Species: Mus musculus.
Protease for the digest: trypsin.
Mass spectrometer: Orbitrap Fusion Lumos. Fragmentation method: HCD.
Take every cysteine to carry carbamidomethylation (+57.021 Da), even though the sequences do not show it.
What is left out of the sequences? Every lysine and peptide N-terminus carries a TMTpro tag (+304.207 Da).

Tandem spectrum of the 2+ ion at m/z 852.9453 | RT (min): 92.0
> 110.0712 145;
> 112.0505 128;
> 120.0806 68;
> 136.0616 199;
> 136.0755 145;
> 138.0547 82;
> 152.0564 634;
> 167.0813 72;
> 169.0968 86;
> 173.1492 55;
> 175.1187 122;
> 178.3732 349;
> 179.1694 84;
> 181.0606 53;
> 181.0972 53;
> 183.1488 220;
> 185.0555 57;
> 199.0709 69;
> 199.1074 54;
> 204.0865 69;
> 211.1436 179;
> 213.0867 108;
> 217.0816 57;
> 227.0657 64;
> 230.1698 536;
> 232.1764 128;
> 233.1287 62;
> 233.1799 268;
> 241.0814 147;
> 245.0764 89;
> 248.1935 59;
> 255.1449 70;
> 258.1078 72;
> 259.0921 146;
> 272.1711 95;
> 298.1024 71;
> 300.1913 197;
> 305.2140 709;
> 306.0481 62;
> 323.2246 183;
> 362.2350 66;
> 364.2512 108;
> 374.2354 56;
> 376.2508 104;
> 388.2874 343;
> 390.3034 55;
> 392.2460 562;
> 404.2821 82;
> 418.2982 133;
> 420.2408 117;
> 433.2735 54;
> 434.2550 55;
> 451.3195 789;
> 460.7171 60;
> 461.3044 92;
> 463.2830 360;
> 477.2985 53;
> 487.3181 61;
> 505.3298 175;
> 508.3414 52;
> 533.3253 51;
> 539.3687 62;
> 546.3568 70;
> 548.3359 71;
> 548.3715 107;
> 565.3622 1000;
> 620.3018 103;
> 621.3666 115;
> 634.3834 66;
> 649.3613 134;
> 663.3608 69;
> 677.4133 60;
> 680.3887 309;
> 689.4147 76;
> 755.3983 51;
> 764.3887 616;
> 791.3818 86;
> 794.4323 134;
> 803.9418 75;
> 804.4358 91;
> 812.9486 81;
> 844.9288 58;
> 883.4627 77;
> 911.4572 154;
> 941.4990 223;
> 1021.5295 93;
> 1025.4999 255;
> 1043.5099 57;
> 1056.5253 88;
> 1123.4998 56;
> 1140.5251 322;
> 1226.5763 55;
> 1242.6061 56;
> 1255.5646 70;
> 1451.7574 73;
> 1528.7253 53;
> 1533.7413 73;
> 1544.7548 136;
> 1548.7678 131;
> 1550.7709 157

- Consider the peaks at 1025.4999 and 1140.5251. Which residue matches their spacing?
  The residue matching the gap of 115.0252 is aspartate (D), residue mass 115.0269.

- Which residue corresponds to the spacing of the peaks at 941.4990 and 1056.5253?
  The observed gap, 115.0263, agrees with the residue mass of aspartate (D), 115.0269.

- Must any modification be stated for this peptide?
  None.

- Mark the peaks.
  - 451.3195: y1+
- 565.3622: y2+
- 680.3887: y3+
- 794.4323: y4+
- 941.4990: y5+
- 1056.5253: y6+
- 1242.6061: y7+
- 392.2460: b1+
- 463.2830: b2+
- 649.3613: b3+
- 764.3887: b4+
- 911.4572: b5+
- 1025.4999: b6+
- 1140.5251: b7+
- 548.3359: y2-NH3+
- 663.3608: y3-NH3+
- 1123.4998: b7-NH3+
- 364.2512: a1+
- 621.3666: a3+
- 883.4627: a5+
- 120.0806: immonium F
- 305.2140: tag ion

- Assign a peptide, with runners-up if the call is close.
  SAWDFNDNK [0.99]

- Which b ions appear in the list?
  b1, b2, b3, b4, b5, b6 and b7.

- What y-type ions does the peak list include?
  y1, y2, y3, y4, y5, y6 and y7.

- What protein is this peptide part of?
  Pancreatic alpha-amylase 2a5 (Amy2a5, P00688), residues 147 to 155 (not unique: other genes encoding it, 3).